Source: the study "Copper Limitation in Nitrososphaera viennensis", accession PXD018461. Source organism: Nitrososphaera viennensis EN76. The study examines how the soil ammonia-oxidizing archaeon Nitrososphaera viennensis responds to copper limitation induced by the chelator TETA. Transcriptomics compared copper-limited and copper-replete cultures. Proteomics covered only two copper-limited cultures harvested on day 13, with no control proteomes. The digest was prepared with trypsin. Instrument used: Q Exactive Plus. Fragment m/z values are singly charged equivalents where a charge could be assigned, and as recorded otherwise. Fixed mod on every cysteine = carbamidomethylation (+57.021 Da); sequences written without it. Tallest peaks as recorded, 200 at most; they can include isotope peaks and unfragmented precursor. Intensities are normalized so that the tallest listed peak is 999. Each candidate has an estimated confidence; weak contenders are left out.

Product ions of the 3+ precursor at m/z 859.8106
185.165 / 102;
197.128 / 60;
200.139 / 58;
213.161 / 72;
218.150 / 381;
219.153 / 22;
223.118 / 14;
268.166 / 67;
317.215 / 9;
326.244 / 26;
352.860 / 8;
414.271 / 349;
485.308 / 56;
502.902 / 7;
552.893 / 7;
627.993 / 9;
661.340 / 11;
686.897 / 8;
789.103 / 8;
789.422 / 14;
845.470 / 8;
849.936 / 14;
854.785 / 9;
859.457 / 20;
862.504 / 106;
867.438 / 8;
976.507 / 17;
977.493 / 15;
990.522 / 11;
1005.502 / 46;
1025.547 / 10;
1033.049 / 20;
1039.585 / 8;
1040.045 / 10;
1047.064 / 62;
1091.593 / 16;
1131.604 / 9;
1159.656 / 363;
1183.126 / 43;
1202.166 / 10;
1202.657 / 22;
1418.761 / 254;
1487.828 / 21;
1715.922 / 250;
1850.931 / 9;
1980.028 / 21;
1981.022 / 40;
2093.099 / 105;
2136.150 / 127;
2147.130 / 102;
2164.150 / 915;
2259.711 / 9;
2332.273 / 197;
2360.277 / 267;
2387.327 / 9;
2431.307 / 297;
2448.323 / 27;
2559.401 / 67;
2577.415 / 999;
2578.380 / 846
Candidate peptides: {"VILASHLGRPDGRDIDYTLAPVAK": 0.90}
Elemental formula: C115H189N33O34
Mass error: +1.0 ppm
Bonds covered: 11 of 23
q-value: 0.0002
Taxon: Nitrososphaera viennensis
Neutral mass: 2576.410 Da
Stretches of unproven order: V1-I2, A4-D11, G12-R13, D14-D16, Y17-T18
What each peak is:
- prec, 2577.415
- b20, 2164.150
- y2, 218.150
- b11, 1159.656
- y4, 414.271
- b23, 2431.307
- b22, 2360.277
- y13, 1418.761
- b16, 1715.922
- a22, 2332.273
- a20, 2136.150
- y8, 862.504
- b19, 2093.099
- b20-NH3, 2147.130
- a2, 185.165
- b2, 213.161
- APV internal, 268.166
- b19++, 1047.064
- PV internal, 197.128
- y2-H2O, 200.139
- y5, 485.308
- y22++, 1183.126
- b18 isotope, 1981.022
- b3, 326.244
- y2 isotope, 219.153
- b18, 1980.028
- b18++, 990.522
- y3, 317.215
- y8-NH3, 845.470
- b13++, 686.897